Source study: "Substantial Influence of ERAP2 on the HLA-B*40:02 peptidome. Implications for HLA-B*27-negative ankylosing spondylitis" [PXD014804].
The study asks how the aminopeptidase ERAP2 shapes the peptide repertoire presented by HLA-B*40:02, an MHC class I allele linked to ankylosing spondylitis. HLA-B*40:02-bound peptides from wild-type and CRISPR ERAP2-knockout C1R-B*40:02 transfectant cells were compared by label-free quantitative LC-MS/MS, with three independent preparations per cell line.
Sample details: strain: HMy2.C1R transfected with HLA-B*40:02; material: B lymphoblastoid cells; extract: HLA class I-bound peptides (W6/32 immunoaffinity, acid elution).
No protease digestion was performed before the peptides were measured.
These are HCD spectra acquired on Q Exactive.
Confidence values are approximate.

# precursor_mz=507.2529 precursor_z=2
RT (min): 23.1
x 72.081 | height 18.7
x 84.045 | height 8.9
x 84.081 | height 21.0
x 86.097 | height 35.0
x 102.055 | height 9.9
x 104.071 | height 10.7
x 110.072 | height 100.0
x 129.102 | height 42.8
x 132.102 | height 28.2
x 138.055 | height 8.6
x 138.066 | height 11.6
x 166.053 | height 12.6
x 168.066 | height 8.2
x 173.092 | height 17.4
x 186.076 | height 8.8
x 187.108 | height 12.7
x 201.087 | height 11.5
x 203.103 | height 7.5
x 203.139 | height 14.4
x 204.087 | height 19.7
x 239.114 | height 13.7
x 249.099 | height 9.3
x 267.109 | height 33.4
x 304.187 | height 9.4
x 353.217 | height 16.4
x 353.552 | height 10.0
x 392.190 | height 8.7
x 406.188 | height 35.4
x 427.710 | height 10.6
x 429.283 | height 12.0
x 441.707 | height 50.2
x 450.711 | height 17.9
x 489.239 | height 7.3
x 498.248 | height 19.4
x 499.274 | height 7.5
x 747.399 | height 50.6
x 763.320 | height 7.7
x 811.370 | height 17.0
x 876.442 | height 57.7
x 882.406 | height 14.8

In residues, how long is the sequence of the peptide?
Residues: 9.

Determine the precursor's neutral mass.
1012.491 Da. Working: subtract the proton mass 1.00728 from the m/z, then multiply by 2.

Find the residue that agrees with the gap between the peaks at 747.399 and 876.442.
Between the peaks lies a gap of 129.043, matching glutamate (E), for which the residue mass is 129.043.

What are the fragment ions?
132.102	y1 +L
203.139	y2 +A
747.399	y7
876.442	y8 +E
267.109	b2 +HE
811.370	b7
406.188	b7^2+
882.406	b8 +A
441.707	b8^2+
249.099	b2-H2O
239.114	a2
498.248	prec-H2O^2+
173.092	internal-AT
201.087	internal-EA
84.045	immonium E-H2O
86.097	immonium L/I
102.055	immonium E
110.072	immonium H

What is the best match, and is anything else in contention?
HESRATEAL [99%]

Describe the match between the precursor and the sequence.
Calc. m/z 507.2542, error -2.5 ppm.

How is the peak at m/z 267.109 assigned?
The ion b2 accounts for m/z 267.109: the first 2 residues (HE), charge 1+.

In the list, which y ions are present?
y1, y2, y7 and y8.